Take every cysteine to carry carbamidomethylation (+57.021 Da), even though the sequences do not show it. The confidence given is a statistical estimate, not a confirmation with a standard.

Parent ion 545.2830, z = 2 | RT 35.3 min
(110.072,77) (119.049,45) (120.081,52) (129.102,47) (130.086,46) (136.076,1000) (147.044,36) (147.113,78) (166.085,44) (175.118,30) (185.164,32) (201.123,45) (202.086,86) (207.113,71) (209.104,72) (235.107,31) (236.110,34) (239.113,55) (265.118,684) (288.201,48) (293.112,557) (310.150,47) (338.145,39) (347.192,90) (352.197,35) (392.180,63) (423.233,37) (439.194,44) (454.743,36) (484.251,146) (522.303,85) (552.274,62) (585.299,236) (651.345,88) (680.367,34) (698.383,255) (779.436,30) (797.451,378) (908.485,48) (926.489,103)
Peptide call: YEVLTHAEK (very high)
Molecular formula: C49H76N12O16
Calculated monoisotopic mass: 1088.5502 Da
Precursor error: +1.1 ppm
Measured neutral mass: 1088.551 Da
Assignments: 147.113 = y_1+; 347.192 = y_3+; 484.251 = y_4+; 585.299 = y_5+; 698.383 = y_6+; 797.451 = y_7+; 926.489 = y_8+; 293.112 = b_2+; 392.180 = b_3+; 129.102 = y_1-H2O+; 130.086 = y_1-NH3+; 680.367 = y_6-H2O+; 779.436 = y_7-H2O+; 908.485 = y_8-H2O+; 454.743 = y_8-H2O++; 265.118 = a_2+; 209.104 = internal HA; 239.113 = internal TH; 310.150 = internal THA; 338.145 = internal HAE; 352.197 = internal LTH; 423.233 = internal LTHA; 439.194 = internal THAE; 110.072 = imm(H); 136.076 = imm(Y)

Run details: Proteolytic enzyme: trypsin. Fragmentation was carried out by HCD, with Q Exactive as the instrument.